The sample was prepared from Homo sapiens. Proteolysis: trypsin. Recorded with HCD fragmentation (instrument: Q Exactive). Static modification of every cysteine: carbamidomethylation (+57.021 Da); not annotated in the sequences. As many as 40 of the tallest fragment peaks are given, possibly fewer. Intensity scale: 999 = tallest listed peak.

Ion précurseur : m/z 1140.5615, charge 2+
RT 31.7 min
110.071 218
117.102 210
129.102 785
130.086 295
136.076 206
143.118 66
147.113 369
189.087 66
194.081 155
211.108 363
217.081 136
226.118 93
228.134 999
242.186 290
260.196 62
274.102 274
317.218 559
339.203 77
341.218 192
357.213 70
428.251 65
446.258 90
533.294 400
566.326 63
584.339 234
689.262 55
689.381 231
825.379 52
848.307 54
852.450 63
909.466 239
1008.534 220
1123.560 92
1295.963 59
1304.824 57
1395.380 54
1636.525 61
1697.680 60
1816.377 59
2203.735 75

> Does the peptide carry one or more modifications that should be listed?
No modifications to list.

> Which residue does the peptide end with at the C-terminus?
It is lysine (K).

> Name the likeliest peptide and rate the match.
#1 VQLKDGSYHEDVGYGVSEGLK [99%]

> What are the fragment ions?
y1 at 147.113, y2 at 260.196, y3 at 317.218, y4 at 446.258, y5 at 533.294, y7 at 689.381, y8 at 852.450, y9 at 909.466, y10 at 1008.534, y11 at 1123.560, b2 at 228.134, b3 at 341.218, b5 at 584.339, y1-H2O at 129.102, y1-NH3 at 130.086, y2-H2O at 242.186, y4-H2O at 428.251, b2-NH3 at 211.108, b5-H2O at 566.326, SE-CO internal at 189.087, SE internal at 217.081, SEG internal at 274.102, LKD internal at 357.213, immonium H at 110.071, immonium Y at 136.076

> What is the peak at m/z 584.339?
m/z 584.339, ion b5, the first 5 residues (VQLKD), charge 1+.

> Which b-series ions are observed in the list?
b2, b3 and b5.